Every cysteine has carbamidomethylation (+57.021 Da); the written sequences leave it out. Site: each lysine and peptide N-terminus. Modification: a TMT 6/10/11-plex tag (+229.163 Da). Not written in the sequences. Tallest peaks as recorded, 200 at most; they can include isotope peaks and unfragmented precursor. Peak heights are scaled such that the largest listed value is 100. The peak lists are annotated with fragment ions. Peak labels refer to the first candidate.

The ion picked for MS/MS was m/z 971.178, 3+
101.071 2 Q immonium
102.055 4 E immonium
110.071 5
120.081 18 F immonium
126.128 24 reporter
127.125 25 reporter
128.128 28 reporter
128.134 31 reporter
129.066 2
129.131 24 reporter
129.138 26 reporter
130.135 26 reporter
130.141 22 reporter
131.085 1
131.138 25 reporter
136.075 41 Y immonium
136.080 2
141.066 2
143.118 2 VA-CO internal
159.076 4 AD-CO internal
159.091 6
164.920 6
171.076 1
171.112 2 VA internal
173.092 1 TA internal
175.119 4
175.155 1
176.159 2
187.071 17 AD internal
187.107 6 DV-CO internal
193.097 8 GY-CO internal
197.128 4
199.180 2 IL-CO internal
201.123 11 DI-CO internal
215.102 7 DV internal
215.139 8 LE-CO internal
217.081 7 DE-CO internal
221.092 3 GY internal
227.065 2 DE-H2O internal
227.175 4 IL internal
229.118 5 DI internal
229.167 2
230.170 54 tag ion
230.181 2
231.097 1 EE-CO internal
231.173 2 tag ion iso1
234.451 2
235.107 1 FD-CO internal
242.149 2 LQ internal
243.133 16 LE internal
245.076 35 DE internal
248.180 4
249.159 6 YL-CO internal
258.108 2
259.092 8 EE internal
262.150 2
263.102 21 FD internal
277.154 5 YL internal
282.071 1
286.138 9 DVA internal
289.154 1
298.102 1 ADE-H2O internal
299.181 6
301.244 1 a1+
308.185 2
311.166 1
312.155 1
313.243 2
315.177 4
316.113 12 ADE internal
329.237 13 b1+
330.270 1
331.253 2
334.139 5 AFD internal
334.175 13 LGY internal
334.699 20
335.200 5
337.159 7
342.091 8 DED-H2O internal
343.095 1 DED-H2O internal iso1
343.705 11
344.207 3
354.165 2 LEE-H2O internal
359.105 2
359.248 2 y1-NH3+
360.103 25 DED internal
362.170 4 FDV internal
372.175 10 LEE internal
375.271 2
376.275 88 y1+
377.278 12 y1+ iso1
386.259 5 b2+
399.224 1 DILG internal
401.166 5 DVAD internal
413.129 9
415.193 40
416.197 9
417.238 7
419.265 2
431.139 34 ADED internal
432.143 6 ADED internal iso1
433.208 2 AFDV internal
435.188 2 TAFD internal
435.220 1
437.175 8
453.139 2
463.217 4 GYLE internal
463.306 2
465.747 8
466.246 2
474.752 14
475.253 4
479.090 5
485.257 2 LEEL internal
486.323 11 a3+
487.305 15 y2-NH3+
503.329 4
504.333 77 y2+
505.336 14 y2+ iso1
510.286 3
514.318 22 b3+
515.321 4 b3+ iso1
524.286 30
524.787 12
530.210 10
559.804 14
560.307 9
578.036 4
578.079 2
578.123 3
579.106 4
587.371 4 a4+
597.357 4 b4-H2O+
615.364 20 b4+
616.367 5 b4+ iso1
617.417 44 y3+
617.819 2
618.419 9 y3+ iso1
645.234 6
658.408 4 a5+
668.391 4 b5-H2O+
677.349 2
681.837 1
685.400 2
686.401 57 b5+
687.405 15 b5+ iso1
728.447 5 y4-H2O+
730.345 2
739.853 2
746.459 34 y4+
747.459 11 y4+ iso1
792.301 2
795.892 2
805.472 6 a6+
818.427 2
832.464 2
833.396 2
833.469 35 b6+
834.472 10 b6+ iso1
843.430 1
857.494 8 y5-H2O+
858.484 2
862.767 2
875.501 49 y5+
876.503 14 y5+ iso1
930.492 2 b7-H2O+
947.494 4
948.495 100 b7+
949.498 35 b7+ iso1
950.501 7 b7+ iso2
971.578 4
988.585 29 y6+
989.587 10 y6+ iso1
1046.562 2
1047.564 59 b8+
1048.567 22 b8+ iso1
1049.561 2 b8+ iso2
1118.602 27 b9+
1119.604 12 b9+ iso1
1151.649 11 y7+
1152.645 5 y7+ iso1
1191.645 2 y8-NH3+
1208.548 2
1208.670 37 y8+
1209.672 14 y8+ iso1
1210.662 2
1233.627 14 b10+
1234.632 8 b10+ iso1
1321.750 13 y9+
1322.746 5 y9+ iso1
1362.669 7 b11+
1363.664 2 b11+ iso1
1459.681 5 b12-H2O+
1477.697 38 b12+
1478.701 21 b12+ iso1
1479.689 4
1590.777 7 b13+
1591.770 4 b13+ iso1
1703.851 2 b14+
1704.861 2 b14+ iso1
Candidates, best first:
1. VGQTAFDVADEDILGYLEELQK: secure
Theoretical neutral mass: 2910.5268 Da
Backbone bonds with an ion: 21 of 21
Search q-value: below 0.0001
Protein: Protein phosphatase 1 regulatory subunit 12A (Ppp1r12a, Q9DBR7)
Measured neutral mass: 2910.512 Da
Order taken from the database: none

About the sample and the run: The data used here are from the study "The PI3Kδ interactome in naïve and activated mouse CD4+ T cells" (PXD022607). Origin (species): Mus musculus. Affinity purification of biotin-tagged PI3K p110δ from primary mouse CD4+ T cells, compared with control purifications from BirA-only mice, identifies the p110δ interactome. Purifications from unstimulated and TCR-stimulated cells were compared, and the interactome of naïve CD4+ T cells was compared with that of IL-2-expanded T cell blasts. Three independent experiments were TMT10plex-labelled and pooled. Recorded for this sample: material: CD4+ T cell blasts; extract: streptavidin affinity purification; mixed: p110δ-AviTag vs control pull-down, unstimulated vs TCR-stimulated. Proteolysis: trypsin. The instrument was Q Exactive Plus, and the fragmentation method was HCD.